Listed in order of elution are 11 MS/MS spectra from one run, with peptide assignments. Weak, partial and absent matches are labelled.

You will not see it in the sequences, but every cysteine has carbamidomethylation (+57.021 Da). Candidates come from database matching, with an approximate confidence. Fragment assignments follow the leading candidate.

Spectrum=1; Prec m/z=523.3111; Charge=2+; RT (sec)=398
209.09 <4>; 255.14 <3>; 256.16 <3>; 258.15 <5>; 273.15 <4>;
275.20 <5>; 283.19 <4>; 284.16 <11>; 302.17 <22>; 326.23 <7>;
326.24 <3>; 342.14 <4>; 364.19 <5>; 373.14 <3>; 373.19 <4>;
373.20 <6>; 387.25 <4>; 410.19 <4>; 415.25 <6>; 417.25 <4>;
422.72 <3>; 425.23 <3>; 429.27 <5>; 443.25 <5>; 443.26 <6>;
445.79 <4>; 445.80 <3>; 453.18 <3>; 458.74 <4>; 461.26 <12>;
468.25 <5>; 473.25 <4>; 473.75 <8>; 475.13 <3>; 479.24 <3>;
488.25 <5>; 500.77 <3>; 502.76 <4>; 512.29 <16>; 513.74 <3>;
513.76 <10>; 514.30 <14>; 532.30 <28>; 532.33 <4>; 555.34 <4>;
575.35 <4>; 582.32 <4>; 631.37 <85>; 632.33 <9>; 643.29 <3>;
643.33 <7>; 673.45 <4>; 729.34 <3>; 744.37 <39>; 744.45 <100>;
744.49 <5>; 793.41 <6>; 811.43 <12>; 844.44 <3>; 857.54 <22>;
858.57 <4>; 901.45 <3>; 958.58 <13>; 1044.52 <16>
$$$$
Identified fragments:
461.26 → y4
532.30 → y5
631.37 → y6
744.45 → y7
857.54 → y8
429.27 → y8++
958.58 → y9
302.17 → b3
415.25 → b4
443.26 → y4-H2O
258.15 → y5-NH3++
284.16 → b3-H2O
387.25 → a4
514.30 → precursor-H2O++
Match: STILVAEGKK, 95%
Chemical formula: C46H84N12O15
Calculated monoisotopic mass: 1044.6179 Da
Share of listed intensity explained: 54%
Cleavages seen: 6 of 9
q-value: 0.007
Observed mass: 1044.608 Da

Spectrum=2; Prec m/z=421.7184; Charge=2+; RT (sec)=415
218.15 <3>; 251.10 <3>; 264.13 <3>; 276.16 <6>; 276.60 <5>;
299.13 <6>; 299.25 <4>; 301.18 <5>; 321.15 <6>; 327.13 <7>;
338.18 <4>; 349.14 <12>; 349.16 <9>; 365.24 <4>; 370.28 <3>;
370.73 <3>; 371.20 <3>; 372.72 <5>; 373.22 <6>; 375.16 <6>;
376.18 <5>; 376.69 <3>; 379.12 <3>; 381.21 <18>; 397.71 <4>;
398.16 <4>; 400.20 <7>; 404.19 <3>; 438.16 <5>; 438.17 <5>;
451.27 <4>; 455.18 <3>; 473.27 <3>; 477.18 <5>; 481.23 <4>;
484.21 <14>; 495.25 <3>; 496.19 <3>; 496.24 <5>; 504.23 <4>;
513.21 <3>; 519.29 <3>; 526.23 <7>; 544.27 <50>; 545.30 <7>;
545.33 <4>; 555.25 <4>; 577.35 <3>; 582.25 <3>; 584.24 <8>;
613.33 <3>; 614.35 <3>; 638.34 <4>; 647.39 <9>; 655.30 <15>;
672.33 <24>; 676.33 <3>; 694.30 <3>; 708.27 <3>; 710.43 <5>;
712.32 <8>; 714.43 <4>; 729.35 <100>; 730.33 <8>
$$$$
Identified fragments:
218.15 → y2
381.21 → y3
544.27 → y4
672.33 → y5
729.35 → y6
264.13 → y4-NH3++
655.30 → y5-NH3
712.32 → y6-NH3
526.23 → internal QYYA
Match: LGQYYAK, 90%
Chemical formula: C40H59N9O11
Calculated monoisotopic mass: 841.4334 Da
Share of listed intensity explained: 46%
Cleavages seen: 5 of 6
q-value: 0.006
Observed mass: 841.422 Da

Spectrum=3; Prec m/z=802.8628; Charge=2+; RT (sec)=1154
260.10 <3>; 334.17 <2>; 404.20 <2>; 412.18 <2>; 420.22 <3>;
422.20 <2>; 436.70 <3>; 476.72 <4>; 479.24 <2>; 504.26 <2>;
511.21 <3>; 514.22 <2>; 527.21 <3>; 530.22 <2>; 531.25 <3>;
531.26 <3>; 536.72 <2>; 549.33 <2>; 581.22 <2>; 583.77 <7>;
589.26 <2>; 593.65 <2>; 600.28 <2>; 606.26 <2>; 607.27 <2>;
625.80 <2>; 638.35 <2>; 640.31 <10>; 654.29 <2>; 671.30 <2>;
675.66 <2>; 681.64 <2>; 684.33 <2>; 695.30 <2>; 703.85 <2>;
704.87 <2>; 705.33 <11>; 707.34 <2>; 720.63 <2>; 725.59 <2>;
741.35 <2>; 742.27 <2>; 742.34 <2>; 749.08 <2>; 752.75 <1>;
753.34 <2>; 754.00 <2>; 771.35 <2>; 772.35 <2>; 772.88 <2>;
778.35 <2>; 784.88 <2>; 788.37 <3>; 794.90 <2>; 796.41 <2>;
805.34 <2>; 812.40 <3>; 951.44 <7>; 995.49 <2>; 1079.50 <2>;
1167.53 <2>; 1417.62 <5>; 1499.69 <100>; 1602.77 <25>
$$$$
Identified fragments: none
Match: no peptide assigned
Observed mass: 1603.711 Da

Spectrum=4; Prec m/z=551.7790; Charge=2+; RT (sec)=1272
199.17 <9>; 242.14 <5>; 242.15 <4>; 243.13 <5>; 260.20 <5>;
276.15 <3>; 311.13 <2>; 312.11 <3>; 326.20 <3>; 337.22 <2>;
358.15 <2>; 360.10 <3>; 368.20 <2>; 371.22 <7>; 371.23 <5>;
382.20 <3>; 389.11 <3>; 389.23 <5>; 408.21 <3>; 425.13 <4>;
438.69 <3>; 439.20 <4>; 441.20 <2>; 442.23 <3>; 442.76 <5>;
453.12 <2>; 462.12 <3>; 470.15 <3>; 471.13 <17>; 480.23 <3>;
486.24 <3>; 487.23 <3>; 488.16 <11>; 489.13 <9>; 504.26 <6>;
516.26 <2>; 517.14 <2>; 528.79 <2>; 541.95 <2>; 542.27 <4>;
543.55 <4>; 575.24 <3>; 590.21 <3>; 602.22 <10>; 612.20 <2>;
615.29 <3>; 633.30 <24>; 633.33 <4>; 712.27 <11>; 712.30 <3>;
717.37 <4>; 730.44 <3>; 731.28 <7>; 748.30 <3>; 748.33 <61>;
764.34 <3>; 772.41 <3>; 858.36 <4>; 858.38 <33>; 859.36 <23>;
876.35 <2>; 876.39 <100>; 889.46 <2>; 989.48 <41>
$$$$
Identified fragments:
260.20 → y2
389.23 → y3
504.26 → y4
633.30 → y5
748.33 → y6
876.39 → y7
989.48 → y8
371.23 → y3-H2O
487.23 → y4-NH3
615.29 → y5-H2O
858.38 → y7-H2O
859.36 → y7-NH3
486.24 → y8-H2O++
337.22 → b3-H2O
199.17 → a2
242.15 → internal LQ
358.15 → internal DEL
488.16 → internal QDED
Match: LLQDEDELK, 99%
Chemical formula: C47H79N11O19
Calculated monoisotopic mass: 1101.5554 Da
Share of listed intensity explained: 65%
Cleavages seen: 7 of 8
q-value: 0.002
Observed mass: 1101.543 Da

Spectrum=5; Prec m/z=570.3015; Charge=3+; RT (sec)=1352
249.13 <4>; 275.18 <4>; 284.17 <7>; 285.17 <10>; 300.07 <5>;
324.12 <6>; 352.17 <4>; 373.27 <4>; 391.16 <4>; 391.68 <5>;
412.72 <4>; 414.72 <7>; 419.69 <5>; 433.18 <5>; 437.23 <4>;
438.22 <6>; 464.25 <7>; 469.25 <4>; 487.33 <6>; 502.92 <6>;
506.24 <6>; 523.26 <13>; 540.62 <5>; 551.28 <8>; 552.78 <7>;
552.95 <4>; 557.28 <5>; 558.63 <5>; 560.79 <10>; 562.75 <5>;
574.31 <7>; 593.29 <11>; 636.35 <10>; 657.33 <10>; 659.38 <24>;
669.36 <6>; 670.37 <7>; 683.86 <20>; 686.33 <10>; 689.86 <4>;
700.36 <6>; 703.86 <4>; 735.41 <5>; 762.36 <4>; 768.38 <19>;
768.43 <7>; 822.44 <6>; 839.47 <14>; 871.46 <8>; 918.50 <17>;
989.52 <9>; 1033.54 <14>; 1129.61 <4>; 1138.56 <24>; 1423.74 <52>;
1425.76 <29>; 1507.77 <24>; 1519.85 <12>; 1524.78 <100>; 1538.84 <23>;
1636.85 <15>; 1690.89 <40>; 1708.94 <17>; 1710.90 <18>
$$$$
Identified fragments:
284.17 → y2
469.25 → y4
669.36 → y6
768.43 → y7
839.47 → y8
1033.54 → y10
683.86 → y13++
1423.74 → y14
1524.78 → y15
1425.76 → b15
822.44 → y8-NH3
1129.61 → y11-NH3
703.86 → y14-NH3++
1507.77 → y15-NH3
Match: ALTGGYIGHAVTVANHK, 95%
Chemical formula: C76H121N23O22
Calculated monoisotopic mass: 1707.9057 Da
Share of listed intensity explained: 39%
Cleavages seen: 9 of 16
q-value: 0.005
Observed mass: 1707.883 Da

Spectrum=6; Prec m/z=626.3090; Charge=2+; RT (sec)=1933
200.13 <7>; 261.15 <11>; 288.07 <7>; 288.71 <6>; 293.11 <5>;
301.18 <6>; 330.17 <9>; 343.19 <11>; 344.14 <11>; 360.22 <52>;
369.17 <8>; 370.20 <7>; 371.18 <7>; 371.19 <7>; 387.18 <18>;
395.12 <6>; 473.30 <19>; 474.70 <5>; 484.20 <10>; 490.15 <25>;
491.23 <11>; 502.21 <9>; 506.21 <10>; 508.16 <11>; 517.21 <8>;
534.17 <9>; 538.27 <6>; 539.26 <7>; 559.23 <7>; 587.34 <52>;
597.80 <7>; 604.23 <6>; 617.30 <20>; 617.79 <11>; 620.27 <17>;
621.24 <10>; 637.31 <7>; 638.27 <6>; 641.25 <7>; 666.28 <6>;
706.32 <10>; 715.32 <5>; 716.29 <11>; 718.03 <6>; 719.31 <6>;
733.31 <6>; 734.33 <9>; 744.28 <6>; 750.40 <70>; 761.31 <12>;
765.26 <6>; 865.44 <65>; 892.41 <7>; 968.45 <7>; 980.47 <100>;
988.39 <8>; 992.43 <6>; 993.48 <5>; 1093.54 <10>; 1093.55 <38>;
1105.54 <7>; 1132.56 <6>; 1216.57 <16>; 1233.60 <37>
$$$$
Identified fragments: none
Match: no peptide assigned
Observed mass: 1250.603 Da

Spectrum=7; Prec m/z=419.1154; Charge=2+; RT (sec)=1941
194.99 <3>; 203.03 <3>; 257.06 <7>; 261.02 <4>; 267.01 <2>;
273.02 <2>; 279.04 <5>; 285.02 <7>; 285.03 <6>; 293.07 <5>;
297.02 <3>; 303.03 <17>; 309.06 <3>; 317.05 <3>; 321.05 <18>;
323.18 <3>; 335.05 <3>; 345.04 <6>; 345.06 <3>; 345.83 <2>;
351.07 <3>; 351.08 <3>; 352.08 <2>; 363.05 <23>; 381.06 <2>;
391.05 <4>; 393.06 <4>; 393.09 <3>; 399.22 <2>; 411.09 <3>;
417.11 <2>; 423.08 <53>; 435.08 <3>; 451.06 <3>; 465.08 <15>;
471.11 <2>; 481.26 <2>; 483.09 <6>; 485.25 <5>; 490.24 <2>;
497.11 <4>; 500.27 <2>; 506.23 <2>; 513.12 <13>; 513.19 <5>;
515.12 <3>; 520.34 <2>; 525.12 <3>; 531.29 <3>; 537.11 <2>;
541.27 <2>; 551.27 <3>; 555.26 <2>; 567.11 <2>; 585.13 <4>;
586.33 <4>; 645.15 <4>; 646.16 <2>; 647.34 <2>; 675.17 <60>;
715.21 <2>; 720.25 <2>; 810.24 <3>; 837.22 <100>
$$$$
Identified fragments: none
Match: not identified
Observed mass: 836.216 Da

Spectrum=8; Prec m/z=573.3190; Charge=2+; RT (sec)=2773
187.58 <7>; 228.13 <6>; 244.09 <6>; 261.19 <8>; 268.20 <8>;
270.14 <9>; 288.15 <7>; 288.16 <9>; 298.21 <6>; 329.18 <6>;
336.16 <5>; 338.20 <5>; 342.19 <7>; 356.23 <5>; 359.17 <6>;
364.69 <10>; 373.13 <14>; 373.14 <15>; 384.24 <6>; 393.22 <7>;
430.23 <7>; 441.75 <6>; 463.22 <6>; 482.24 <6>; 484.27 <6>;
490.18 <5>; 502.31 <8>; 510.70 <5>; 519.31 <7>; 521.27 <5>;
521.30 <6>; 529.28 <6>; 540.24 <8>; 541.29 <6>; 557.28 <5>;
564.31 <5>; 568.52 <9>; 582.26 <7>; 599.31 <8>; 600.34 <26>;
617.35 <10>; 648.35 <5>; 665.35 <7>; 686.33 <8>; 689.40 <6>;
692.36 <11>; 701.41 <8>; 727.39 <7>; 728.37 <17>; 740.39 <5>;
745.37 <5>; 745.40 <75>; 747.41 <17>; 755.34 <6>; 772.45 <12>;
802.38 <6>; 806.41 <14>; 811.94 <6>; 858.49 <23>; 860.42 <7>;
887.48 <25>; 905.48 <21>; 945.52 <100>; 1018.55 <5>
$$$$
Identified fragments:
502.31 → y4
617.35 → y5
745.40 → y6
858.49 → y7
945.52 → y8
288.16 → b3
727.39 → y6-H2O
364.69 → y6-NH3++
521.30 → y9-NH3++
270.14 → b3-H2O
755.34 → b7-H2O
564.31 → precursor-H2O++
Match: SLSIQDELIK, 90%
Chemical formula: C50H88N12O18
Calculated monoisotopic mass: 1144.6340 Da
Share of listed intensity explained: 38%
Cleavages seen: 5 of 9
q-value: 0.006
Observed mass: 1144.623 Da

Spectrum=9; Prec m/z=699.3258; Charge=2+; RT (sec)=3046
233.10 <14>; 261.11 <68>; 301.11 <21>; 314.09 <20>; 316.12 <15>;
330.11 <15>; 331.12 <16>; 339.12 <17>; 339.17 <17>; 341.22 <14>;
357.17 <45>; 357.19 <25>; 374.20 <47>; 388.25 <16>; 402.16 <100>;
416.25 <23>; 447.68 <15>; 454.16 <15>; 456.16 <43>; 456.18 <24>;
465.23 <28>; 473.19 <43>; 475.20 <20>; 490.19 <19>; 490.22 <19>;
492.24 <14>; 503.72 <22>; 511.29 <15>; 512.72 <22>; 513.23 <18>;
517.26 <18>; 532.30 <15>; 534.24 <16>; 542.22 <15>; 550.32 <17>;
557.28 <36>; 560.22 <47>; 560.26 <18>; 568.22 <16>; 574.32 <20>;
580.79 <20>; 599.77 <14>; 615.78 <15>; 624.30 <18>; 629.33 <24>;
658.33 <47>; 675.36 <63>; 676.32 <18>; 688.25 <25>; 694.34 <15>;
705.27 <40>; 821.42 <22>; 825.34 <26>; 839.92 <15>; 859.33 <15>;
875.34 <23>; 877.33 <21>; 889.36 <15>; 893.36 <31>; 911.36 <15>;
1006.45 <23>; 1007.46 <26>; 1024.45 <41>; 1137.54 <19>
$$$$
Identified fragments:
574.32 → y5
675.36 → y6
560.22 → b5
911.36 → b8
557.28 → y5-NH3
658.33 → y6-NH3
542.22 → b5-H2O
705.27 → b6-H2O
893.36 → b8-H2O
Match: AMEPMYTSKPDK, 30%
Observed mass: 1396.637 Da

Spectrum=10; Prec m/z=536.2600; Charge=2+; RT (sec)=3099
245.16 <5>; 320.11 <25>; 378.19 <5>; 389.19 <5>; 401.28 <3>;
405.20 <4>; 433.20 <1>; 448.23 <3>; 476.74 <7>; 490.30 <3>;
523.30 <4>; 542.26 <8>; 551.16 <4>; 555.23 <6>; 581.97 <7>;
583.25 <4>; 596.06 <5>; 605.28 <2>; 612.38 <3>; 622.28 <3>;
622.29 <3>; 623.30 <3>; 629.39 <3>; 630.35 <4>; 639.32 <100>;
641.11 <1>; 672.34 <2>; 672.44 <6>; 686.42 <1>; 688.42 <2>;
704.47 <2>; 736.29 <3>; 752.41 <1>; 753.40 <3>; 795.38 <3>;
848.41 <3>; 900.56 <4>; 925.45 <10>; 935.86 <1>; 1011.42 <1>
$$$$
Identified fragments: none
Match: no reliable match
Observed mass: 1070.505 Da

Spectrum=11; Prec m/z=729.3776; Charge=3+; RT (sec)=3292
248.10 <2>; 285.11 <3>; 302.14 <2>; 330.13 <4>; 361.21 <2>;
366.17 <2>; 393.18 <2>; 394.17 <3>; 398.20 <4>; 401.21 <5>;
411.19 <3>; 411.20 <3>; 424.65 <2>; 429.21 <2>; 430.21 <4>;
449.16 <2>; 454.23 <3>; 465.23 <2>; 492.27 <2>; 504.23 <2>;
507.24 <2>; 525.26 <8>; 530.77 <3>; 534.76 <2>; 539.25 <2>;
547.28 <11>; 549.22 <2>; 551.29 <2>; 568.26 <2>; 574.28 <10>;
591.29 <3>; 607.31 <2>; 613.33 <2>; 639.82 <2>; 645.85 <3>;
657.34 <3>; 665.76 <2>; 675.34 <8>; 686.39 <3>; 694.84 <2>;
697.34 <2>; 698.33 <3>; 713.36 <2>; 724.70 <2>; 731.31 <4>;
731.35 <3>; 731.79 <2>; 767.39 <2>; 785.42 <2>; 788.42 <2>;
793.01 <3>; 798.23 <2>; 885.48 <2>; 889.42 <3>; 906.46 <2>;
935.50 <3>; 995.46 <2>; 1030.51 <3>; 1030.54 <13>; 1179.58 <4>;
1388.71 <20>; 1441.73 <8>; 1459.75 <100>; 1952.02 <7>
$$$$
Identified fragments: none
Match: not identified
Observed mass: 2185.111 Da

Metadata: Cleavage enzyme: trypsin.